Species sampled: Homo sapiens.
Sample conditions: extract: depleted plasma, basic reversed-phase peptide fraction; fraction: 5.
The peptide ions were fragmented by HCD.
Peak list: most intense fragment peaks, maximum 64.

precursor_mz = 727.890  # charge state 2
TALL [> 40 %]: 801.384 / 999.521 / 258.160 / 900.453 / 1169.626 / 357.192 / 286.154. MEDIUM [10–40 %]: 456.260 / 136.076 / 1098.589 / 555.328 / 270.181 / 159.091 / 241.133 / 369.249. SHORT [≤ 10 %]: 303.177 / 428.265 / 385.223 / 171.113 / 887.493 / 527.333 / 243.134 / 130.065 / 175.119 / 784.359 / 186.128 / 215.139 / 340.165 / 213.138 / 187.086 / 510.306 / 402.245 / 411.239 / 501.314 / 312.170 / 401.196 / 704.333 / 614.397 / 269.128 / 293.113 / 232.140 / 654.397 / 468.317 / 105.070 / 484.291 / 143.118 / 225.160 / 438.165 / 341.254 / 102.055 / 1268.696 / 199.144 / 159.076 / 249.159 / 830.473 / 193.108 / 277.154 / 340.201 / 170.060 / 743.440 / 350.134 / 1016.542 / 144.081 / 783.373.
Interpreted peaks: 102.055 -> immonium E, 143.118 -> internal-VA-CO, 159.091 -> immonium W, 171.113 -> internal-VA, 175.119 -> y(1), 199.144 -> internal-VV, 258.160 -> a(2), 270.181 -> internal-VAV, 286.154 -> b(2), 303.177 -> y(2), 357.192 -> b(3), 369.249 -> internal-VAVV, 401.196 -> y(7)^2+, 428.265 -> a(4), 456.260 -> b(4), 527.333 -> a(5), 555.328 -> b(5), 654.397 -> b(6), 704.333 -> y(6), 783.373 -> y(7)-H2O, 784.359 -> y(7)-NH3, 801.384 -> y(7), 900.453 -> y(8), 999.521 -> y(9), 1098.589 -> y(10), 1169.626 -> y(11), 1268.696 -> y(12)
Interpretation: WVAVVVPSGQEQR
Confidence: secure, 99%
Other possibilities: n/a
Calculated monoisotopic mass: 1453.7678 Da | Matched intensity: 77%